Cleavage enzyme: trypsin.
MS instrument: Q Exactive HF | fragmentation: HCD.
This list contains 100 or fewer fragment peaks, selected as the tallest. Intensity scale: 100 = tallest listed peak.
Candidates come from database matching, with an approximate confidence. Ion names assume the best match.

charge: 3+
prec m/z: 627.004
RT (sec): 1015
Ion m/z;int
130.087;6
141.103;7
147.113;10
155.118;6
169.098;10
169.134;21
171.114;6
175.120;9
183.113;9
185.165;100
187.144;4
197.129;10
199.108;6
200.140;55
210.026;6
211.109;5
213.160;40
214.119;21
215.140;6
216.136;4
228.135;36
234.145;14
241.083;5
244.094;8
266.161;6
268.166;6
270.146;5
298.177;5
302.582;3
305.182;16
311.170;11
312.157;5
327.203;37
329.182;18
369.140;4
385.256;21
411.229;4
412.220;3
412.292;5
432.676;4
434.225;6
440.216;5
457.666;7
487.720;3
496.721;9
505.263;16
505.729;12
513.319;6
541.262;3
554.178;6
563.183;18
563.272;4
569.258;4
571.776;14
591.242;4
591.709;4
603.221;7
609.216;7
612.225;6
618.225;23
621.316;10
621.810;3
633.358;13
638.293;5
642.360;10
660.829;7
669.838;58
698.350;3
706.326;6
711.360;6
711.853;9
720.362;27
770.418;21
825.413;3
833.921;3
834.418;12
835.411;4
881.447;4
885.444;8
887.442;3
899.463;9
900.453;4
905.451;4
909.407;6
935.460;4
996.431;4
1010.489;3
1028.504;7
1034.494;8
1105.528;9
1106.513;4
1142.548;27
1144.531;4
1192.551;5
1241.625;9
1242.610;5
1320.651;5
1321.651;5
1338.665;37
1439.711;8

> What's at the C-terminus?
Lysine, i.e. K.

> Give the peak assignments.
- y1, 147.113
- y2, 234.145
- y3, 305.182
- y4, 434.225
- y5, 505.263
- y6, 633.358
- y7, 770.418
- y8, 899.463
- y9, 1028.504
- y10, 1142.548
- y10++, 571.776
- y11, 1241.625
- y11++, 621.316
- y12, 1338.665
- y12++, 669.838
- y13, 1439.711
- y13++, 720.362
- y15++, 833.921
- b2, 213.160
- b3, 327.203
- y1-NH3, 130.087
- y2-H2O, 216.136
- y8-H2O, 881.447
- y9-H2O, 1010.489
- y12-H2O, 1320.651
- y12-NH3, 1321.651
- y12-H2O++, 660.829
- y13-H2O++, 711.360
- y13-NH3++, 711.853
- y15-NH3++, 825.413
- a2, 185.165
- internal PV-CO, 169.134
- internal TP-CO, 171.114
- internal IT-CO, 187.144
- internal PV, 197.129
- internal TP, 199.108
- internal KA, 200.140
- internal VN, 214.119
- internal IT, 215.140
- internal NI, 228.135
- internal NE, 244.094
- internal HK, 266.161
- internal TPV, 298.177
- internal PVN, 311.170
- internal NIT, 329.182
- internal TPVN, 412.220
- internal PVNE, 440.216
- internal PVNEE, 569.258

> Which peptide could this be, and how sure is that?
IVNITPVNEEHKAEASK
Conf.: confident